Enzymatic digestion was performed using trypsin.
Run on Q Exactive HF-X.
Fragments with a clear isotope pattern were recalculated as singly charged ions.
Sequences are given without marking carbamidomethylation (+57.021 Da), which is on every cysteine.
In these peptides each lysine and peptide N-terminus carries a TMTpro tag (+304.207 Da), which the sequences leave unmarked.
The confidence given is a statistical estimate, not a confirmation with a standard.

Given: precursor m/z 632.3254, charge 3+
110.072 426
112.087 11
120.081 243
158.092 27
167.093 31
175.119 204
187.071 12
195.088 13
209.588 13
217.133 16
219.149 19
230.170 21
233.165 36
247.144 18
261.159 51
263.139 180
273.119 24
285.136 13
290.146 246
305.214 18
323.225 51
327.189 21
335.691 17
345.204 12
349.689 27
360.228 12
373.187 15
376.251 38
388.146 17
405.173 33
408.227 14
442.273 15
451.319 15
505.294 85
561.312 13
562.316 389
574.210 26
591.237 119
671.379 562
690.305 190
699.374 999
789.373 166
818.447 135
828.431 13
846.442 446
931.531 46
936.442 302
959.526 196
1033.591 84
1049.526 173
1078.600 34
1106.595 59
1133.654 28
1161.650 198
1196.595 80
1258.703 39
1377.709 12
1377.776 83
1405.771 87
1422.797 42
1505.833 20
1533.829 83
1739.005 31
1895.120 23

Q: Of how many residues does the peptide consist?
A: Peptide length = 14 residues.

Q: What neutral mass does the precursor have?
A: That works out to 1893.954 Da: (m/z − 1.00728) × 3.

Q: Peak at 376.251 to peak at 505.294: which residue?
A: Peak-to-peak difference 129.043; matches glutamate (E), residue mass 129.043.

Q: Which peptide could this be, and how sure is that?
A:
1. AEGHFLFVVGEDDR, 0.99

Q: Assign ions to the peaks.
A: b4 at 699.37 | a4 at 671.38 | b5 at 846.44 | imm(H) at 110.07 | b3 at 562.32 | y8 at 936.44 | y2 at 290.15 | imm(F) at 120.08 | y1 at 175.12 | b6 at 959.53 | y6 at 690.31 | y9 at 1049.53 | y7 at 789.37 | a5 at 818.45 | y5 at 591.24 | b2 at 505.29 | y10 at 1196.60 | b7 at 1106.60 | int. FL at 261.16 | a6 at 931.53 | b1 at 376.25 | int. FL-CO at 233.17 | a7 at 1078.60 | y3 at 405.17 | int. GH-CO at 167.09 | y1-NH3 at 158.09 | y5-NH3 at 574.21 | y2-NH3 at 273.12 | int. FV-CO at 219.15 | cleaved tag at 305.21 | int. FV at 247.14 | y3-NH3 at 388.15 | int. FLF at 408.23 | b5-H2O at 828.43 | int. GH at 195.09 | int. HF at 285.14 | int. EG at 187.07 | int. LFV at 360.23 | imm(R-NH3) at 112.09

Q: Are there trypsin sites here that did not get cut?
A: Missed cleavages: none.

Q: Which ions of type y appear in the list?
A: y1, y2, y3, y5, y6, y7, y8, y9 and y10.

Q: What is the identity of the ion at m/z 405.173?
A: The peak at m/z 405.173 is the ion y3, which here means the last 3 residues (DDR), charge 1+.